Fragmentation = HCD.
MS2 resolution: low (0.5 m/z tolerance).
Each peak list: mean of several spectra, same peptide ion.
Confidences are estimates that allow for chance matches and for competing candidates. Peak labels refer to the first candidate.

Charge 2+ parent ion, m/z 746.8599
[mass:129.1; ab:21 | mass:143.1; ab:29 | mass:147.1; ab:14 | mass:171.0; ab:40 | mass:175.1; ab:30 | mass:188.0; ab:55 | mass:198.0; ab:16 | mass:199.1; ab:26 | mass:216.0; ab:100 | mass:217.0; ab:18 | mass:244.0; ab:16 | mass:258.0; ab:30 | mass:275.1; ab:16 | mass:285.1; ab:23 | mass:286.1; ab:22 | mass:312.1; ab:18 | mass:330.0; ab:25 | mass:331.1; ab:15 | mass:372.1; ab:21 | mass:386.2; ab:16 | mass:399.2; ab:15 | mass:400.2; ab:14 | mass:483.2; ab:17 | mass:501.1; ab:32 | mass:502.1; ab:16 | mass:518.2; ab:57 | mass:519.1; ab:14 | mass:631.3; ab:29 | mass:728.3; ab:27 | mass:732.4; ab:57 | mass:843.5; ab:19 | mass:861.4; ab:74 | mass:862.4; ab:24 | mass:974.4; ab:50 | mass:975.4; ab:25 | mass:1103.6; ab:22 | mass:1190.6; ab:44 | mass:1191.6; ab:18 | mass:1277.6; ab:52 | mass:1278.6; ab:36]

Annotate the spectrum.
147.1 -> y1 +K | 518.2 -> y4 +NEQ | 631.3 -> y5 +L | 732.4 -> y6 +T | 861.4 -> y7 +E | 974.4 -> y8 +I | 1103.6 -> y9 +E | 1190.6 -> y10 +S | 1277.6 -> y11 +S | 216.0 -> b2 +NT | 519.1 -> b5 +SSE | 862.4 -> b8 +IET | 129.1 -> y1-H2O | 258.0 -> y2-NH3 | 386.2 -> y3-H2O | 843.5 -> y7-H2O | 198.0 -> b2-H2O | 199.1 -> b2-NH3 | 285.1 -> b3-H2O | 372.1 -> b4-H2O | 501.1 -> b5-H2O | 188.0 -> a2 | 275.1 -> y2 or a3 | 1191.6 -> y10 isotope | 1278.6 -> y11 isotope

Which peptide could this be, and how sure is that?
{"NTSSEIETLNEQK": "almost certain"}